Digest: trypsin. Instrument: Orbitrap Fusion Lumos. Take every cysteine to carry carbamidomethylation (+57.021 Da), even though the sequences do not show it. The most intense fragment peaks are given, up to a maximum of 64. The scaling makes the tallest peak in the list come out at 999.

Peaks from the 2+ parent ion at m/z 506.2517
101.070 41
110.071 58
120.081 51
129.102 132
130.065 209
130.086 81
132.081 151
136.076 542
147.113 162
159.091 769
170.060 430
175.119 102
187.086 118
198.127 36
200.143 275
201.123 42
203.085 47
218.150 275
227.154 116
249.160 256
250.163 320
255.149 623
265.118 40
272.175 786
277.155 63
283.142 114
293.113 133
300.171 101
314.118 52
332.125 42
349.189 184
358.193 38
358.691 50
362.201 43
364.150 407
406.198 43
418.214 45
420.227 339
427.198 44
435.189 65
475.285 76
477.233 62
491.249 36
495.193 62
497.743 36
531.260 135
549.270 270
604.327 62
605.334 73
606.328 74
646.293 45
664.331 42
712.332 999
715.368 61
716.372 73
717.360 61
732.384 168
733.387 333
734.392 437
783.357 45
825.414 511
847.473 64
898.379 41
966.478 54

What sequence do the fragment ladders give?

The precursor sits at m/z 506.2517 with charge 2+, so the neutral mass is 1010.489 Da.

y-ion series, C-terminus onward, starting at 19.018 (water plus a proton):
y1 147.113: +128.095 = K
y2 218.150: +71.037 = A
y3 349.189: +131.039 = M
y4 420.227: +71.038 = A
y5 549.270: +129.043 = E
y6 712.332: +163.062 = Y
y7 825.414: +113.082 = L/I
Last y -> MH+ (whole peptide): 186.08 = W

Answer: the peptide is WLYEAMAK, with calculated mass 1010.490 Da. Caveat: nothing in these steps tells L from I.

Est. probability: 99%
Peak labels: 147.11 is y1; 218.15 is y2; 349.19 is y3; 420.23 is y4; 549.27 is y5; 712.33 is y6; 825.41 is y7; 300.17 is b2; 129.10 is y1-H2O; 130.09 is y1-NH3; 201.12 is y2-NH3; 531.26 is y5-H2O; 272.18 is a2; 203.09 is AM internal; 249.16 is LY-CO internal; 265.12 is YE-CO internal; 277.16 is LY internal; 293.11 is YE internal; 314.12 is EAM-H2O internal; 332.13 is EAM internal; 364.15 is YEA internal; 406.20 is LYE internal; 477.23 is LYEA internal; 495.19 is YEAM internal; 136.08 is imm(Y); 159.09 is imm(W)